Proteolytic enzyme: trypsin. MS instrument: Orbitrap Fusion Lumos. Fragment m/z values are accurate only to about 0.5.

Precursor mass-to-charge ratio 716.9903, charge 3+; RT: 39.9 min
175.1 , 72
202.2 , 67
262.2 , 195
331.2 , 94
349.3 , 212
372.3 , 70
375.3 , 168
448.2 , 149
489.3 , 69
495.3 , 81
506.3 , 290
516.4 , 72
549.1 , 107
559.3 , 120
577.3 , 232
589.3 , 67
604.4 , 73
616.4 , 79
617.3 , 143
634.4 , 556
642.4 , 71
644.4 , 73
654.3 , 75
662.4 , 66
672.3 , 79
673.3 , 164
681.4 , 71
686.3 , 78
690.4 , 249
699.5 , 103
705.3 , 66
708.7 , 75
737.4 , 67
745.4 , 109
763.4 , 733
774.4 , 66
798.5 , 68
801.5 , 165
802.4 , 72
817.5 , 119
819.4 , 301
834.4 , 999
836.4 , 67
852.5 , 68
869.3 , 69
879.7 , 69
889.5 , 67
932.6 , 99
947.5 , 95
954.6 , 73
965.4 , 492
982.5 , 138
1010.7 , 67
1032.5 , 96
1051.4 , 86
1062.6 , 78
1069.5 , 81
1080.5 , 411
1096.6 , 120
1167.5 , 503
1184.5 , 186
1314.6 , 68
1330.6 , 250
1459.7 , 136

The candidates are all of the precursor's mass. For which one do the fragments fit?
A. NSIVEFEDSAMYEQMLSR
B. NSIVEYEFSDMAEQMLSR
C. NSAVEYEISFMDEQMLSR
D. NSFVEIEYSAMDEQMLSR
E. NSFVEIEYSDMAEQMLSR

Selected: E, NSFVEIEYSDMAEQMLSR. b and y ions with a match: 11 for A, 15 for B, 9 for C, 18 for D and 21 for E.

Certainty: very high
Explained peaks:
175.1  y(1)
262.2  y(2)
375.3  y(3)
506.3  y(4)
634.4  y(5)
763.4  y(6)
834.4  y(7)
965.4  y(8)
1080.5  y(9)
1167.5  y(10)
1330.6  y(11)
1459.7  y(12)
202.2  b(2)
349.3  b(3)
448.2  b(4)
577.3  b(5)
690.4  b(6)
819.4  b(7)
982.5  b(8)
1069.5  b(9)
1184.5  b(10)
489.3  y(4)-NH3
616.4  y(5)-H2O
617.3  y(5)-NH3
745.4  y(6)-H2O
817.5  y(7)-NH3
947.5  y(8)-H2O
1062.6  y(9)-H2O
331.2  b(3)-H2O
559.3  b(5)-H2O
672.3  b(6)-H2O
673.3  b(6)-NH3
801.5  b(7)-H2O
1051.4  b(9)-H2O
662.4  a(6)